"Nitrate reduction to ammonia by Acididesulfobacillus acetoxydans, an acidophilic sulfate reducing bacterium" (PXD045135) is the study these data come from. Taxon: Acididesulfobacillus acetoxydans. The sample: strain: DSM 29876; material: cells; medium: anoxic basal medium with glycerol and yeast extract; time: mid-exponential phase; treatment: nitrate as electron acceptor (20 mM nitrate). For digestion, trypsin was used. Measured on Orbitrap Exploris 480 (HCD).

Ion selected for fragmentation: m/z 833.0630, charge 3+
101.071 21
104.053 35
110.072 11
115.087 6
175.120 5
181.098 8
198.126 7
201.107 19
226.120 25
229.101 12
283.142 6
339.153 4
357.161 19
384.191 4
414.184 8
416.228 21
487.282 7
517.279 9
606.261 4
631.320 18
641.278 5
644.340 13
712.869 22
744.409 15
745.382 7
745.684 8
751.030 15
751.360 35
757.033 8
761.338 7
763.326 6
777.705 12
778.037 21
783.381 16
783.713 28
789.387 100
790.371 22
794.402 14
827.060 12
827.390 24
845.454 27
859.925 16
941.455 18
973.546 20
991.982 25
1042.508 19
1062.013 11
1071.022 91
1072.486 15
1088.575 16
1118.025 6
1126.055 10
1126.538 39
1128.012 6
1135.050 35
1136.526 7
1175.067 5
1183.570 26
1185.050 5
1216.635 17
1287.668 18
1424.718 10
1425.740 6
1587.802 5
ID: MPQGTTYMYHAQDKTLNTPGSR
Reliability: very strong, 99%
Modified residues: none
Formula: C106H165N31O35S2
Error: +5.8 ppm
Explained intensity: 78%
Protein match: nitrate reductase (quinone) (DEACI_1355, A0A8S0WF62)
Residues: 1147-1168
Taxon: Acididesulfobacillus acetoxydans
Order taken from the database: P19-S21
Annotated peaks:
789.387,y21^3+
1071.022,y19^2+
1126.538,y20-NH3^2+
104.053,immonium M
1135.050,y20^2+
845.454,y8
1183.570,y21^2+
226.120,internal PQ
991.982,y17^2+
827.390,parent-NH3^3+
712.869,y13^2+
416.228,y4
101.071,immonium Q
973.546,y9
357.161,b3
1042.508,y18^2+
201.107,a2
1287.668,y12
941.455,y16^2+
631.320,y6
1216.635,y11
1088.575,y10
859.925,y15^2+
744.409,y7
794.402,y14^2+
644.340,y12^2+
229.101,b2
827.060,parent-H2O^3+
1062.013,y19-H2O^2+
110.072,immonium H
1424.718,y13
517.279,y5
414.184,b4
757.033,y20^3+
761.338,b7-H2O
487.282,y9^2+
198.126,internal PQ-CO
283.142,internal PQG
175.120,y1
1587.802,y14
641.278,b11^2+
1175.067,y21-NH3^2+
384.191,internal PQGT
339.153,b3-H2O